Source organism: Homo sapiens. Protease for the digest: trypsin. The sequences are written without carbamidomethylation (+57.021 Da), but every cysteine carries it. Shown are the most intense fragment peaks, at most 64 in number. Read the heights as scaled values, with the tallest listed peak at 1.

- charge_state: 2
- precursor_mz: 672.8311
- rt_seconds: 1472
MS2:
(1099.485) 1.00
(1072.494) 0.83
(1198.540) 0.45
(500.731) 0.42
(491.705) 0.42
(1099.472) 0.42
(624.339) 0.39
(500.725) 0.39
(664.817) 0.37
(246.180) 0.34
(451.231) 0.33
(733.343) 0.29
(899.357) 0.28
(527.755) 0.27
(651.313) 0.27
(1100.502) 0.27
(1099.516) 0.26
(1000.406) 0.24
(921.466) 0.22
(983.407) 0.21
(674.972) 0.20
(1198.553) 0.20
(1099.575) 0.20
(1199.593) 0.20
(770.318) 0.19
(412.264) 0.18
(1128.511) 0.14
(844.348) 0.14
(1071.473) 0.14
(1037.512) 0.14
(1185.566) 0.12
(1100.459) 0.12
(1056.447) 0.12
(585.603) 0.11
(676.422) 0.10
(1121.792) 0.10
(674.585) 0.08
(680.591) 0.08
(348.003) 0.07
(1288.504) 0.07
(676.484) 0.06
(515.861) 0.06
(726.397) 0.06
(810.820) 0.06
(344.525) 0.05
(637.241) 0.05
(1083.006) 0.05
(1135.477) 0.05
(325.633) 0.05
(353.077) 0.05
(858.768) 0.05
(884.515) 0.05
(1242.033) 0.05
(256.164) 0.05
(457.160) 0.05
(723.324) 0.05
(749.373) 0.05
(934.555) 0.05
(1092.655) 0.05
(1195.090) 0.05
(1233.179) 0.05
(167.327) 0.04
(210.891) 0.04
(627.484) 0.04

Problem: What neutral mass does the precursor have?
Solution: 1343.648 Da, found by subtracting 1.00728 from the m/z and multiplying the difference by 2.

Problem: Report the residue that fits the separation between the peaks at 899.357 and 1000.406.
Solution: The gap amounts to 101.049; the matching residue is threonine (T) at residue mass 101.048.

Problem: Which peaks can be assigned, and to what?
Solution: 246.180 y2, 256.164 b3, 412.264 b4, 491.705 b8-H2O++, 770.318 b6, 899.357 b7, 1000.406 b8, 1071.473 y8-H2O, 1099.485 b9, 1198.553 b10

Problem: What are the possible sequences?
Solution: AALRDY[Phospho]ETVVK - very strong

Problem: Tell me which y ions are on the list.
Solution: y2.